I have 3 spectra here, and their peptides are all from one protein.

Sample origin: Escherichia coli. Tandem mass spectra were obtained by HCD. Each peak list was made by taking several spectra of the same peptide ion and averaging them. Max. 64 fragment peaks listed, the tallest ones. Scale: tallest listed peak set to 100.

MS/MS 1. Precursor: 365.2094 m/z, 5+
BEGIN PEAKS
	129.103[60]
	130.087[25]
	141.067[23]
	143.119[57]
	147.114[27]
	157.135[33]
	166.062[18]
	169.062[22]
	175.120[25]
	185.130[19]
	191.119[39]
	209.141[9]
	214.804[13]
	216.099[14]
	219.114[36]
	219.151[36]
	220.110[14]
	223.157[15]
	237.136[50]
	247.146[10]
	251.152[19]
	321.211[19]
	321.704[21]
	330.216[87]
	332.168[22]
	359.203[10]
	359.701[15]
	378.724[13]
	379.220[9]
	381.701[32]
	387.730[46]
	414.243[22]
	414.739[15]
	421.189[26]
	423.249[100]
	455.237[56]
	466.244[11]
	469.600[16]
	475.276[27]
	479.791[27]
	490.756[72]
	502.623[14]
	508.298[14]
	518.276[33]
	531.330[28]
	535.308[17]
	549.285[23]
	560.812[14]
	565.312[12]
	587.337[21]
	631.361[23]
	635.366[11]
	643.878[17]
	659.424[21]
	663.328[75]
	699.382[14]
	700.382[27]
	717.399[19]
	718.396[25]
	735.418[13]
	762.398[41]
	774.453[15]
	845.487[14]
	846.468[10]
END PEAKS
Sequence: EGLVHISQIADKRVEK - very strong
Assignments:
423.249: y(7)++
330.216: y(5)++
129.103: y(1)-H2O
237.136: internal-VH
387.730: y(6)++
518.276: b(5)-H2O
157.135: internal-IA-CO
531.330: y(4)
147.114: y(1)
479.791: y(8)++
475.276: y(12)+++
130.087: y(1)-NH3
718.396: b(7)-H2O
631.361: b(6)-H2O
414.243: y(7)-H2O++
169.062: b(2)-H2O
587.337: y(10)++
659.424: y(5)
321.704: y(5)-NH3++
321.211: y(5)-H2O++
251.152: internal-HI
185.130: internal-IA
535.308: y(9)-NH3++
643.878: y(11)++
223.157: internal-HI-CO
414.739: y(7)-NH3++
359.701: b(7)-H2O++
774.453: y(6)
508.298: y(13)+++
845.487: y(7)
216.099: internal-SQ
378.724: y(6)-H2O++
635.366: y(11)-NH3++
466.244: internal-HISQ
209.141: internal-VH-CO
379.220: y(6)-NH3++

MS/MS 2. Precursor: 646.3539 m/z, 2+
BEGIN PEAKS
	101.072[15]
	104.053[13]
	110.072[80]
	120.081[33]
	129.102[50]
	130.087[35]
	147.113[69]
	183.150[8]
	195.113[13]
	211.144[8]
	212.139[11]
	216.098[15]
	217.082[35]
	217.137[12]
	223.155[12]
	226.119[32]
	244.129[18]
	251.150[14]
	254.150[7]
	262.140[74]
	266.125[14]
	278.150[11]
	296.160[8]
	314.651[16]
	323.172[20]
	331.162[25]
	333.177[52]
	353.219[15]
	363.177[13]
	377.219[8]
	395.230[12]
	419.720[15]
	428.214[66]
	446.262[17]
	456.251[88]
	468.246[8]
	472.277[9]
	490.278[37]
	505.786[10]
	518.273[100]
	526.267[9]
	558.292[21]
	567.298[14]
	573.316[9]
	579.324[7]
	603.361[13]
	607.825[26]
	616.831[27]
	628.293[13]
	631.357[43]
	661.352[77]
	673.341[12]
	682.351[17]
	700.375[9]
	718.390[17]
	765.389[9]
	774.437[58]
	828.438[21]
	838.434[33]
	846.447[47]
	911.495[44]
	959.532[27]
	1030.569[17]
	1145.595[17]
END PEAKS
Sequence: E(-18.01)GLVHISQIADK - very strong
Assignments:
518.273: b(5)
456.251: y(8)++
110.072: immonium H
661.352: y(6)
262.140: y(2)
147.113: y(1)
428.214: internal-QIAD
774.437: y(7)
333.177: y(3)
129.102: y(1)-H2O
846.447: b(8)
911.495: y(8)
631.357: b(6)
490.278: a(5)
130.087: y(1)-NH3
959.532: b(9)
828.438: b(8)-H2O
244.129: y(2)-H2O
718.390: b(7)
446.262: y(4)
1145.595: b(11)
1030.569: b(10)
101.072: immonium Q
216.098: internal-SQ
251.150: internal-HI
603.361: a(6)
223.155: internal-HI-CO
505.786: y(9)++
700.375: b(7)-H2O
254.150: a(3)

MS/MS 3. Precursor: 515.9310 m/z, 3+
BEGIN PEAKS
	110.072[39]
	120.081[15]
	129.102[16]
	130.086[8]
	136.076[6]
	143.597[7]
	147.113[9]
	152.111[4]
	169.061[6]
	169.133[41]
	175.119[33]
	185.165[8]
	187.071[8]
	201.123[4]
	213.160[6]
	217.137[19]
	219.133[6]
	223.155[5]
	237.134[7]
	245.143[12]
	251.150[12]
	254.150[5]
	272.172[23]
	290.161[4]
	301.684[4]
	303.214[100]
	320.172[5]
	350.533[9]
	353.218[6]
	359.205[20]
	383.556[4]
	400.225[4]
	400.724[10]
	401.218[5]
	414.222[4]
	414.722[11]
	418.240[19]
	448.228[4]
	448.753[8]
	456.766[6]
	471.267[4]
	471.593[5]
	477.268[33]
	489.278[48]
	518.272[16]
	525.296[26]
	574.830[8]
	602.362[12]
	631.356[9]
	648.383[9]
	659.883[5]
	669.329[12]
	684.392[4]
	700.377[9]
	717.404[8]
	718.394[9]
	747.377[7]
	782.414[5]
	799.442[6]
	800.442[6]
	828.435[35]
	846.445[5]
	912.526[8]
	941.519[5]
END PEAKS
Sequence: EGLVHIS(+79.97)QIADKR - very strong
Assignments:
303.214: y(2)
489.278: y(4)
110.072: immonium H
175.119: y(1)
525.296: y(9)-H3PO4++
418.240: y(3)
518.272: b(5)-H2O
245.143: y(4)++
251.150: internal-HI
602.362: y(5)
718.394: b(7)-H3PO4
631.356: b(6)-H2O
185.165: internal-LV-CO
912.526: y(8)-H3PO4
187.071: b(2)
574.830: y(10)-H3PO4++
237.134: internal-VH
143.597: y(2)-NH3++
456.766: y(8)-H3PO4++
169.061: b(2)-H2O
213.160: internal-LV
799.442: y(7)-H3PO4
800.442: y(7)-H3PO4 isotope
401.218: y(3)-NH3
846.445: b(8)-H3PO4
223.155: internal-HI-CO
659.883: y(12)-H3PO4++
471.267: y(4)-H2O
301.684: y(5)++
152.111: y(2)++
400.225: y(3)-H2O

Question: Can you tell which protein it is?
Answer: Polyribonucleotide nucleotidyltransferase (pnp, P05055).

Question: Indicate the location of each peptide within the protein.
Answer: EGLVHISQIADK (646-657), EGLVHISQIADKR (646-658), EGLVHISQIADKRVEK (646-661).

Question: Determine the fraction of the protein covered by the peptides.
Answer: Coverage: 16 of 711 residues, 2%.